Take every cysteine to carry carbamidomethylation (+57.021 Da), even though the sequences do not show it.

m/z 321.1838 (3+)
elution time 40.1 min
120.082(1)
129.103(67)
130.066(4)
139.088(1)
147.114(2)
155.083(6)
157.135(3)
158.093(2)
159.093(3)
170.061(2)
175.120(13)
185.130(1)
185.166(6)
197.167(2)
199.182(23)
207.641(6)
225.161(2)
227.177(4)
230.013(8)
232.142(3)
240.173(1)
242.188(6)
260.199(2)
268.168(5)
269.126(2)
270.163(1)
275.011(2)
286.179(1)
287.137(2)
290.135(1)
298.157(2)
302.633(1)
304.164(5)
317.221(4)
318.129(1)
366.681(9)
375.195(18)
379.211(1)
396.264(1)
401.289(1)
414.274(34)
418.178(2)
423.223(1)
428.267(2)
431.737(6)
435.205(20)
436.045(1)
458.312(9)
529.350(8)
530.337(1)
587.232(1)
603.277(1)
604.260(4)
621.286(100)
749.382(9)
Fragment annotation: 158.093 -> y1-NH3, 159.093 -> imm. W, 175.120 -> y1, 185.166 -> a2, 242.188 -> int(LK), 287.137 -> y2-NH3, 290.135 -> int(WM-CO), 302.633 -> y4-NH3²⁺, 304.164 -> y2, 318.129 -> int(WM), 366.681 -> y5-NH3²⁺, 375.195 -> y5²⁺, 418.178 -> y3-NH3, 423.223 -> y6-NH3²⁺, 428.267 -> int(LKW), 431.737 -> y6²⁺, 435.205 -> y3, 603.277 -> y4-H2O, 604.260 -> y4-NH3, 621.286 -> y4, 749.382 -> y5
What it could be:
* VLKWMER (very strong, 99%)
Error: +8.4 ppm; Explained intensity: 50%; Cleavages seen: 6 of 6; Neutral mass: 960.530 Da; Residues the ladder does not order: none

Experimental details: The sample comes from Homo sapiens. Digested with trypsin. Tandem mass spectra were obtained by HCD.